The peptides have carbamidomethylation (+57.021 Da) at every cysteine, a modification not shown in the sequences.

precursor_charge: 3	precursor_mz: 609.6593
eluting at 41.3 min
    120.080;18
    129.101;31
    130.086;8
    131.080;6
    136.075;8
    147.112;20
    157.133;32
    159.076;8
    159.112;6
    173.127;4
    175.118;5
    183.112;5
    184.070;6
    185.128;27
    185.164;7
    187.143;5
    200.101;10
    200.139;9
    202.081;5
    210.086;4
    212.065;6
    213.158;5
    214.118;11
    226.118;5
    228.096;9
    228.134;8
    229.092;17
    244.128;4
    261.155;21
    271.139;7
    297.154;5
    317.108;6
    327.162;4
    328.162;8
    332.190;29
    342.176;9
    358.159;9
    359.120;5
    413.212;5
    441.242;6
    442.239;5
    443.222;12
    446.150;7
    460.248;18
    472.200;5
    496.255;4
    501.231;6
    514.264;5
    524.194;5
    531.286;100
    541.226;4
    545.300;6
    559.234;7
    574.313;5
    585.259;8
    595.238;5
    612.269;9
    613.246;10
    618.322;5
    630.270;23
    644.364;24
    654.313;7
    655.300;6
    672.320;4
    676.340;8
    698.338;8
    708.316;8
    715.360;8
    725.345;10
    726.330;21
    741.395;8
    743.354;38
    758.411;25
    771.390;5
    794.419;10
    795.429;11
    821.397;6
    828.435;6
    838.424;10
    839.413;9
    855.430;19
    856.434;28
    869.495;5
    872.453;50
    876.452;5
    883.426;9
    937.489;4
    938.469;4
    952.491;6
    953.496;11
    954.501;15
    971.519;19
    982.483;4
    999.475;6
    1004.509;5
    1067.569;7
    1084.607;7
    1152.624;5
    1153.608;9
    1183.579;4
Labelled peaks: y1+ +K (147.11); y2+ +N (261.16); y2++ (131.08); y3+ +A (332.19); y4+ +Q (460.25); y5+ +A (531.29); y6+ +I (644.36); y7+ +N (758.41); y8+ +N (872.45); y9+ +V (971.52); y10+ +L (1084.61); b2+ +LA (185.13); b5+ +SND (501.23); b6+ +E (630.27); b7+ +L (743.35); b8+ +L (856.43); b11+ +VNN (1183.58); y1-H2O+ (129.10); y1-NH3+ (130.09); y2-NH3+ (244.13); y4-H2O+ (442.24); y4-NH3+ (443.22); y5-NH3+ (514.26); y8-NH3+ (855.43); y9-NH3+ (954.50); y10-NH3+ (1067.57); b6-NH3+ (613.25); b7-H2O+ (725.35); b7-NH3+ (726.33); b8-H2O+ (838.42); b8-NH3+ (839.41); b9-H2O+ (937.49); b9-NH3+ (938.47); a2+ (157.13); a7+ (715.36); a8+ (828.44); internal AS (159.08); internal SN-H2O (184.07); internal LV-CO (185.16); internal AQ (200.10); internal NI-CO (200.14); internal SN (202.08); internal LV (213.16); internal VN (214.12); internal NI (228.13); internal NN (229.09); internal AQA (271.14); internal SND (317.11); internal VNN (328.16); internal NNI (342.18); internal DEL (358.16); internal NDE (359.12); internal NNIA (413.21); internal LVNN (441.24); internal SNDE (446.15); internal NDEL (472.20)
Possible identities:
* LASNDELLVNNIAQANK	99%
Mods: none | Molecular formula: C77H131N23O28 | Theoretical neutral mass: 1825.9534 Da | Matched intensity: 74% | From protein: Guanyl-specific ribonuclease pgl-3 (pgl-3, G5EBV6) | Residues: 26-42 | Observed mass: 1825.956 Da

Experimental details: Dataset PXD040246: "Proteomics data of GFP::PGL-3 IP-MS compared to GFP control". The sample was prepared from Caenorhabditis elegans. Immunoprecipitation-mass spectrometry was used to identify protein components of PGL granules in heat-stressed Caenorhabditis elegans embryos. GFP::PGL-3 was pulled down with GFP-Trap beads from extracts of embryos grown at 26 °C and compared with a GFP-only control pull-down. Cleaved with trypsin. The instrument in this experiment was Orbitrap Exploris 480; ions were fragmented by HCD.